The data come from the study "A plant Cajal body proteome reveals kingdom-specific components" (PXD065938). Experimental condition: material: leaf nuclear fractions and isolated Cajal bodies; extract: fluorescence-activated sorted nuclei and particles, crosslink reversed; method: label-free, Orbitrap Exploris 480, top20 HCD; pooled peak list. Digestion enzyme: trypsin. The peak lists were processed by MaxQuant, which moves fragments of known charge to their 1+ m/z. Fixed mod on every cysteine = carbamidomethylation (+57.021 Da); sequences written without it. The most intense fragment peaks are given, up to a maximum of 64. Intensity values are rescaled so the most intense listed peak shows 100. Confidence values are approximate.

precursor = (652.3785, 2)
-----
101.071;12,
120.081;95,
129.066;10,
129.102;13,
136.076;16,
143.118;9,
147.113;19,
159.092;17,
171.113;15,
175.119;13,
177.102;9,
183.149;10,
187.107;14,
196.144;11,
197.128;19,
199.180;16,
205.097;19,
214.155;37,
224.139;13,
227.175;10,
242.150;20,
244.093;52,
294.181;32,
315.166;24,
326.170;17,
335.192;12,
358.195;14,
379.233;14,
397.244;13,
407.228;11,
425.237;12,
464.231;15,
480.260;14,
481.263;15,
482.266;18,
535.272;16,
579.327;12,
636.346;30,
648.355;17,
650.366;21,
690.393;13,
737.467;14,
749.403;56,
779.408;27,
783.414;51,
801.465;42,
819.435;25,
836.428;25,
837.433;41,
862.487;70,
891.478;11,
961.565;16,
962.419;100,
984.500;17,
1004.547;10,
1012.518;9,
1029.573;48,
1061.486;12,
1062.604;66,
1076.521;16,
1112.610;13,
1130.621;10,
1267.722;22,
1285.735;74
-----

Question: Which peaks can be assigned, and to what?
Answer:
* 147.11 = y1
* 335.19 = y3
* 464.23 = y4
* 535.27 = y5
* 648.36 = y6
* 749.40 = y7
* 862.49 = y8
* 1062.60 = y10
* 242.15 = b2
* 129.10 = y1-H2O
* 224.14 = b2-H2O
* 326.17 = b3-NH3
* 425.24 = b4-NH3
* 101.07 = a1
* 214.16 = a2

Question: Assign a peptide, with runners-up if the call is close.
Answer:
1) QLTVLTLAETSK (confident)

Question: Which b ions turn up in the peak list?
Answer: b2.

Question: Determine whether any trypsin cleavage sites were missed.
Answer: Zero.

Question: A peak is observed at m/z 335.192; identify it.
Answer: The signal at m/z 335.192 corresponds to y3, namely the last 3 residues (TSK), charge 1+.